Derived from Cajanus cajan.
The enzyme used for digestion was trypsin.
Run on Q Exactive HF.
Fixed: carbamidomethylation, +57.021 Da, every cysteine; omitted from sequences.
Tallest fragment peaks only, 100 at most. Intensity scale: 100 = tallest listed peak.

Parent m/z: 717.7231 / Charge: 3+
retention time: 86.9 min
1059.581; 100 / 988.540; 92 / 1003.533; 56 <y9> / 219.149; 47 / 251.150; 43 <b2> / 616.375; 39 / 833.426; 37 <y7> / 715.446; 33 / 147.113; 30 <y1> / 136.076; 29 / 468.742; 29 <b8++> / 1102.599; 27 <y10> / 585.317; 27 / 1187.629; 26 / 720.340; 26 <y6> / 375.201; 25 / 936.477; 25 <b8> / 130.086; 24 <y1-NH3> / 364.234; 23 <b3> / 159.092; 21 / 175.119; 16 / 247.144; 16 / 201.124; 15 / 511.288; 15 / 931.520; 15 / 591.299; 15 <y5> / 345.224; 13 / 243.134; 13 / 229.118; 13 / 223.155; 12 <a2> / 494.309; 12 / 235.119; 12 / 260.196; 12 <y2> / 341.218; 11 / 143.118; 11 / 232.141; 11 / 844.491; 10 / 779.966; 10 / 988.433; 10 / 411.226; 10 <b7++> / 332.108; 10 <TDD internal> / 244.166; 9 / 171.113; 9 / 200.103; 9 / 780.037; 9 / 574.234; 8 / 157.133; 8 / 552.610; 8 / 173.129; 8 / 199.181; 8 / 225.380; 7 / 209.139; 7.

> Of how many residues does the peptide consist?
It has 19 residues.

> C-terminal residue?
K = lysine.

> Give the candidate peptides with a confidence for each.
#1 HLIVKDDDIVGILETDDIK (prob. 99%)